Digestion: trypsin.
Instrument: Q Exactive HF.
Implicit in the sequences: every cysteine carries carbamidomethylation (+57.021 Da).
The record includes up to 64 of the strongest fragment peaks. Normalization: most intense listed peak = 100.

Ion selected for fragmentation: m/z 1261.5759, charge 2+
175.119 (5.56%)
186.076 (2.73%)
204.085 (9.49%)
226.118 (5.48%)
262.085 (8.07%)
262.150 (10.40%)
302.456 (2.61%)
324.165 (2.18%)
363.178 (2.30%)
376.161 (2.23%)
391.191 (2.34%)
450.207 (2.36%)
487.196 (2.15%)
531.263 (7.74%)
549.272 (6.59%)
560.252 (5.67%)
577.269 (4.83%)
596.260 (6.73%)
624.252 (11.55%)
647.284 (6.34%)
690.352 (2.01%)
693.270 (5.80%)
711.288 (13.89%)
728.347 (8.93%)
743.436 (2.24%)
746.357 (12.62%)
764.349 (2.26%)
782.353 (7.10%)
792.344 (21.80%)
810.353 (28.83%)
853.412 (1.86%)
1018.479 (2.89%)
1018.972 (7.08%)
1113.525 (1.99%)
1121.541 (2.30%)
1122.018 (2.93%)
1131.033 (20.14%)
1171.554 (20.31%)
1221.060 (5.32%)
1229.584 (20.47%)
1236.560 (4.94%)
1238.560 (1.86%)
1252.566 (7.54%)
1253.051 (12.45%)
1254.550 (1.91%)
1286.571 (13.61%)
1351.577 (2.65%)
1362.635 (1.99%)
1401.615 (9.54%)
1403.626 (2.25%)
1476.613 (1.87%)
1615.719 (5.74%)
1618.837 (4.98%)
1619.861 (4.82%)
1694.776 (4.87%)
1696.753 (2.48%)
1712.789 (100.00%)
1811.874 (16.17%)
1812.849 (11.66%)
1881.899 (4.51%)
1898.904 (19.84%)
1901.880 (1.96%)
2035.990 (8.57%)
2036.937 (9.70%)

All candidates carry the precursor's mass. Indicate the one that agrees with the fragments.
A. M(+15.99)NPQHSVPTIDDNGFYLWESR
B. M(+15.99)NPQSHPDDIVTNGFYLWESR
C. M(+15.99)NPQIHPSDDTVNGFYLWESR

A
Matching the b and y ions to the spectrum gives 24 for A, 15 for B and 13 for C.

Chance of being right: 99%
Annotated peaks: 175.12 = y1 | 262.15 = y2 | 391.19 = y3 | 577.27 = y4 | 690.35 = y5 | 853.41 = y6 | 1171.55 = y9 | 1286.57 = y10 | 1401.62 = y11 | 1615.72 = y13 | 1712.79 = y14 | 1811.87 = y15 | 1898.90 = y16 | 2035.99 = y17 | 1018.48 = y17²⁺ | 1131.03 = y19²⁺ | 262.09 = b2 | 487.20 = b4 | 624.25 = b5 | 711.29 = b6 | 810.35 = b7 | 1121.54 = b10 | 1236.56 = b11 | 1351.58 = b12 | 560.25 = y4-NH3 | 1694.78 = y14-H2O | 1881.90 = y16-NH3 | 647.28 = b6-CH4SO | 693.27 = b6-H2O | 746.36 = b7-CH4SO | 792.34 = b7-H2O | 1122.02 = b19-H2O²⁺ | 596.26 = a5 | 1252.57 = precursor-H2O²⁺ | 1253.05 = precursor-NH3²⁺ | 226.12 = int PQ | 324.17 = int HSV | 363.18 = int PQH | 450.21 = int PQHS